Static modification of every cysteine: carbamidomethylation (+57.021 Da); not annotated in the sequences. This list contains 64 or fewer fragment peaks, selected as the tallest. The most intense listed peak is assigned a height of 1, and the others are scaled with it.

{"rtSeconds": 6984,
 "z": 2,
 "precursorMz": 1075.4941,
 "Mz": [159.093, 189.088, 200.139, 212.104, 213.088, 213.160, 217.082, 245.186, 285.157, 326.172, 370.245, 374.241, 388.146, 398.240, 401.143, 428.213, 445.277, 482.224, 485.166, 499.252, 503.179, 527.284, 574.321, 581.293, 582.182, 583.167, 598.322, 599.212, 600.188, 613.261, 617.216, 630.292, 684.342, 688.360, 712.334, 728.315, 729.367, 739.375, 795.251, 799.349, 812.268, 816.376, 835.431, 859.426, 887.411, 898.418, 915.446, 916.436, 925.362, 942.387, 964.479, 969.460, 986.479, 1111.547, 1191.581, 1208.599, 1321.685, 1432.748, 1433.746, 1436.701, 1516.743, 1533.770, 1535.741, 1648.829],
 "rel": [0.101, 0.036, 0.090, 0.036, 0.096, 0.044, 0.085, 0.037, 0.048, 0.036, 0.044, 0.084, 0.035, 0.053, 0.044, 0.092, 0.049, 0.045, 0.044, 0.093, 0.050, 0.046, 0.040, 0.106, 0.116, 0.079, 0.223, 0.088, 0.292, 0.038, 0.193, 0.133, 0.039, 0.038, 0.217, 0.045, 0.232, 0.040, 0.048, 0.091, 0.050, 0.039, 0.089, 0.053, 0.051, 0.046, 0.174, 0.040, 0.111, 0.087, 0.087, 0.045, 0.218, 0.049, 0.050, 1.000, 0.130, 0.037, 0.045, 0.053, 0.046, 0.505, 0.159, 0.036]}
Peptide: DTDGNNPDLPFEFNEANLK
Reliability: 99%
Modifications: none; Molecular formula: C93H136N24O35; Backbone bonds with an ion: 13 of 18; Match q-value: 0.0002; Source protein: NADH dehydrogenase [ubiquinone] flavoprotein 2, mitochondrial (NEMVEDRAFT_v1g90754, A7RRK0); Residues: 19-37; Protein's organism: Nematostella vectensis; Order not shown by the fragments: D1-T2, D3-N5, N17-K19
Annotation: 1208.60 = y10, 1533.77 = y13, 600.19 = b6-17, 617.22 = b6, 1321.69 = y11, 925.36 = b9-17, 213.09 = internal-PD, 428.21 = internal-EANL, 835.43 = y7, 599.21 = b6-18, 942.39 = b9, 964.48 = y8, 217.08 = b2, 374.24 = y3, 1436.70 = y12, 503.18 = b5, 1191.58 = y10-17, 812.27 = b8-17, 445.28 = y4, 1111.55 = y9, 1516.74 = y13-17, 485.17 = b5-18, 401.14 = internal-DGNN, 574.32 = y5, 688.36 = y6, 212.10 = internal-NP, 189.09 = a2, 326.17 = internal-PDL, 388.15 = internal-TDGN

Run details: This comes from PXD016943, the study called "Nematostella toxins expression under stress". The sample was prepared from Nematostella vectensis. Recorded for this sample: material: whole polyps (3 females pooled); strain: North Carolina population; treatment: control (20 °C, normal conditions). For digestion, trypsin was used. Recorded with HCD fragmentation (instrument: Q Exactive).